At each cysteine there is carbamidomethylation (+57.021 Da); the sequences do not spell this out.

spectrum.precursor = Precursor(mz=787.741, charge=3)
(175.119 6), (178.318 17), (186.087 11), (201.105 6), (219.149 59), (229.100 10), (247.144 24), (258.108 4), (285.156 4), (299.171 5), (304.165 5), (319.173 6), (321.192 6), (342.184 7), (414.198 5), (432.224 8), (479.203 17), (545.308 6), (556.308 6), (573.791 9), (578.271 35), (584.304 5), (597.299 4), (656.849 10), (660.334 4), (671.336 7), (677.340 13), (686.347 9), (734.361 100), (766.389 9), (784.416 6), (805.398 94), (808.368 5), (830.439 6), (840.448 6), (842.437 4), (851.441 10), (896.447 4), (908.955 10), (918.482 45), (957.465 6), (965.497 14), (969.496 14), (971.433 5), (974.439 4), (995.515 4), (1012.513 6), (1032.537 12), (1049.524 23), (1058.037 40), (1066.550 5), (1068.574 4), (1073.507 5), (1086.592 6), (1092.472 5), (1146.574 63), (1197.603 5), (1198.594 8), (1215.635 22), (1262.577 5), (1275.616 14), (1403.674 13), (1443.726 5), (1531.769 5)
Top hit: FVGQLDGLKQEPMLAGVVCGSR, probability 75%; or FVGQLDGLKQEPMIAGVVCGSR, probability 25%
Neutral mass: 2360.201 Da
Peak annotations (top candidate): 175.119 is y1, 186.087 is internal GQ, 201.105 is internal PM-CO, 219.149 is a2, 229.100 is internal PM, 247.144 is b2, 258.108 is internal QE, 285.156 is internal VGQ, 299.171 is internal GQL, 304.165 is b3, 319.173 is y3, 342.184 is internal PML, 414.198 is internal GQLD, 432.224 is b4, 479.203 is y4, 545.308 is b5, 573.791 is y11++, 578.271 is y5, 656.849 is b12++, 660.334 is b6, 677.340 is y6, 734.361 is y7, 766.389 is y14++, 805.398 is y8, 830.439 is b8, 842.437 is y16-H2O++, 851.441 is y16++, 908.955 is y17++, 918.482 is y9, 965.497 is y18++, 1049.524 is y10, 1058.037 is y20++, 1068.574 is b10-H2O, 1086.592 is b10, 1146.574 is y11, 1215.635 is b11, 1275.616 is y12, 1403.674 is y13, 1443.726 is b13, 1531.769 is y14

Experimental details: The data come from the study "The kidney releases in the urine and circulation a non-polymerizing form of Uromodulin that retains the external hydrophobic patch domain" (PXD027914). Sample details: organism: Homo sapiens; method: Orbitrap Fusion Lumos, trypsin digest, EThcD. The digest was prepared with trypsin. The spectra were recorded with HCD fragmentation.